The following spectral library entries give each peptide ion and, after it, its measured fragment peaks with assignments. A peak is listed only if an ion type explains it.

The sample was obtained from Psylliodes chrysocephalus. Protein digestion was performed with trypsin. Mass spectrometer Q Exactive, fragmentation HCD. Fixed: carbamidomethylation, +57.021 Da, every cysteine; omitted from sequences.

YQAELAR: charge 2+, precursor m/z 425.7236
84.045 | 9.0 Imm-E-H2O
86.097 | 47.2 Imm-L/I
101.072 | 9.5 Imm-Q
102.055 | 6.2 Imm-E
136.076 | 100.0 Imm-Y
175.119 | 21.2 y1
229.128 | 2.5 y2-NH3
246.156 | 6.4 y2
275.102 | 7.6 b2-NH3
292.130 | 12.4 b2
335.188 | 8.8 y6-H2O++
359.240 | 3.6 y3
488.284 | 2.9 y4
559.320 | 31.7 y5
670.350 | 7.2 y6-NH3
687.375 | 2.4 y6
Estimated confidence: very high, 99%

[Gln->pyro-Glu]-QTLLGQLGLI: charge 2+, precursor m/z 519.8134
86.097 | 100.0 Imm-L/I
132.102 | 44.7 y1
186.088 | 3.5 int GQ
245.184 | 2.9 y2
299.170 | 14.6 int LGQ
308.158 | 6.3 b3-H2O
326.169 | 4.1 b3
411.258 | 3.9 a4
439.248 | 10.4 b4
496.281 | 4.6 b5
624.332 | 5.9 b6
737.410 | 3.6 b7
Estimated confidence: very high, 99%